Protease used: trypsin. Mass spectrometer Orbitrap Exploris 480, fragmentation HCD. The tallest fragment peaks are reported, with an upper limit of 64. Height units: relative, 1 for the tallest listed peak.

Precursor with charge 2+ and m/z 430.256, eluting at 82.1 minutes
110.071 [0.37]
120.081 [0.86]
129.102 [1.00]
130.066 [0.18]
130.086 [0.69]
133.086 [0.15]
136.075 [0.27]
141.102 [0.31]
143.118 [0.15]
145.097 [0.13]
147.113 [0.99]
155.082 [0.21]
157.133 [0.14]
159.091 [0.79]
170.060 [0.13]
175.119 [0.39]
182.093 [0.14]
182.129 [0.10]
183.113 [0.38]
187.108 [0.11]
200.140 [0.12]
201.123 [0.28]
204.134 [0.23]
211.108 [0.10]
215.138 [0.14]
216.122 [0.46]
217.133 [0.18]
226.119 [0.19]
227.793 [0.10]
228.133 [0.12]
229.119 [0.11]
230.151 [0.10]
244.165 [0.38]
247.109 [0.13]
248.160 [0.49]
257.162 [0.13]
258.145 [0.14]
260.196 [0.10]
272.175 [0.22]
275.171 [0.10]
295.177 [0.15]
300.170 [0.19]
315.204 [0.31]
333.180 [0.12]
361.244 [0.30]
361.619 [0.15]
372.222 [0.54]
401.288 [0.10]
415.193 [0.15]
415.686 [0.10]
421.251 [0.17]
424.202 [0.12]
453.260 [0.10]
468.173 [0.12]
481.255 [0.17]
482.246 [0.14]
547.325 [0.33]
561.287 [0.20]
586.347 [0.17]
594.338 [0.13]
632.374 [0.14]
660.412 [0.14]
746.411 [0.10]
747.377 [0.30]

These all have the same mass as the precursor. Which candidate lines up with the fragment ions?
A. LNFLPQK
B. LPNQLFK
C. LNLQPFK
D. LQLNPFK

Best fit: A
b and y ion matches: 6 for A, 2 for B, 4 for C and 2 for D.

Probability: 98%
Peaks accounted for:
m/z 120.081: imm F
m/z 129.102: y1-18
m/z 130.086: y1-17
m/z 147.113: y1
m/z 200.140: a2
m/z 211.108: b2-17
m/z 228.133: b2
m/z 257.162: y2-18
m/z 258.145: y2-17
m/z 275.171: y2
m/z 372.222: y3
m/z 421.251: parent-18^2
m/z 632.374: y5
m/z 746.411: y6